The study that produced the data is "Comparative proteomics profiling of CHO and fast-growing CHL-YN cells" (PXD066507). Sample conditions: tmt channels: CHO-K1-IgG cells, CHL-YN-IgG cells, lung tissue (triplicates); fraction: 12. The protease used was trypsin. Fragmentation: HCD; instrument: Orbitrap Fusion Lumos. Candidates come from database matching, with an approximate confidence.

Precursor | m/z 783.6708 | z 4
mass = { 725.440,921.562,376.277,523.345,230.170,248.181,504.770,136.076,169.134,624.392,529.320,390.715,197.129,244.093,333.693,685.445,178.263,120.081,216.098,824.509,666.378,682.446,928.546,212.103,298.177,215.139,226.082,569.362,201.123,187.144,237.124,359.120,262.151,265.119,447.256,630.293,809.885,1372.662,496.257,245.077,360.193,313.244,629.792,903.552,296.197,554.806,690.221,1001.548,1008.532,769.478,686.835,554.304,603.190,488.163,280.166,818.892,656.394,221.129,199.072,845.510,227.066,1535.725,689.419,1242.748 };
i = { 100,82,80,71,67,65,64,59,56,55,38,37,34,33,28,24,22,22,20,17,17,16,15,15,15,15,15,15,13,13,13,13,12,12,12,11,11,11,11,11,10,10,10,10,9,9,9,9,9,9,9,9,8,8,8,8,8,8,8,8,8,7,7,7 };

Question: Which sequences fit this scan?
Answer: NEDEDSPNK(tmt)LYTLVTYVPVTTFK(tmt)
Estimated probability: 99%

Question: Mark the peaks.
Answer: 725.440 = y4+; 921.562 = y6+; 376.277 = y1+; 523.345 = y2+; 230.170 = cleaved tag; 136.076 = immonium Y; 169.134 = internal VP-CO; 624.392 = y3+; 197.129 = internal VP; 244.093 = b2+; 120.081 = immonium F; 216.098 = a2+; 824.509 = y5+; 682.446 = internal PNK(tmt)L; 928.546 = y14-H2O++; 212.103 = internal PN; 298.177 = internal PVT; 215.139 = internal TL; 226.082 = b2-H2O+; 569.362 = internal PNK(tmt); 201.123 = internal VT; 187.144 = internal TL-CO; 237.124 = internal YT-CO; 359.120 = b3+; 265.119 = internal YT; 630.293 = b9++ iso1; 245.077 = internal ED; 360.193 = internal YVP; 629.792 = b9++; 903.552 = y6-H2O+; 296.197 = internal VPV; 690.221 = b6+; 603.190 = b5+; 488.163 = b4+; 280.166 = internal PVT-H2O; 656.394 = internal SPNK(tmt); 845.510 = internal PNK(tmt)LY; 227.066 = b2-NH3+

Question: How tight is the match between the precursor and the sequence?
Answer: The error is +1.9 ppm, given a calculated m/z of 783.6693.

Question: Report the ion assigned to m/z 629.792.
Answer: m/z 629.792 represents b9++, namely the first 9 residues (NEDEDSPNK), charge 2+.